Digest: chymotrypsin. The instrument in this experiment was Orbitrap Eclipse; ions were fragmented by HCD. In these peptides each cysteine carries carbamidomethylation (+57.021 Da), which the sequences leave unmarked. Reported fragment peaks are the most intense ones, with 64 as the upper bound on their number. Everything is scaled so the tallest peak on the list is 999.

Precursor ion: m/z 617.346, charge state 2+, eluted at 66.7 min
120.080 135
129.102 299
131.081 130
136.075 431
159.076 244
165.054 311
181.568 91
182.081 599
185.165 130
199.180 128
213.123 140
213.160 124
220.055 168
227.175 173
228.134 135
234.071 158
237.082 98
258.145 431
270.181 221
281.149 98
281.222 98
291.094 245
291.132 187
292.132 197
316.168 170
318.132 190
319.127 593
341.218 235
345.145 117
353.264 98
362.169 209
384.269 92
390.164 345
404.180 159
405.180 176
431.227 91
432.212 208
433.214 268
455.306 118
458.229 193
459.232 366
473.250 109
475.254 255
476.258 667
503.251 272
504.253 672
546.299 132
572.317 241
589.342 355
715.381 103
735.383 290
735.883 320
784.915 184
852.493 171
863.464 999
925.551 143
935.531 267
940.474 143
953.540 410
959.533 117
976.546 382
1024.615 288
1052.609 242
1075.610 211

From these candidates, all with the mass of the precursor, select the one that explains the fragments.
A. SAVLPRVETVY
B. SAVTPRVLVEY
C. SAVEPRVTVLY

Candidate A, SAVLPRVETVY. How many b and y ions does each candidate match? 10 for A, 6 for B and 6 for C.

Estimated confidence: 99%
Explained peaks:
* 131.081 = a2
* 136.075 = imm(Y)
* 159.076 = b2
* 182.081 = y1
* 258.145 = b3
* 281.149 = y2
* 852.493 = b8
* 863.464 = y7
* 925.551 = a9
* 935.531 = b9-H2O
* 953.540 = b9
* 976.546 = y8
* 1024.615 = a10
* 1052.609 = b10
* 1075.610 = y9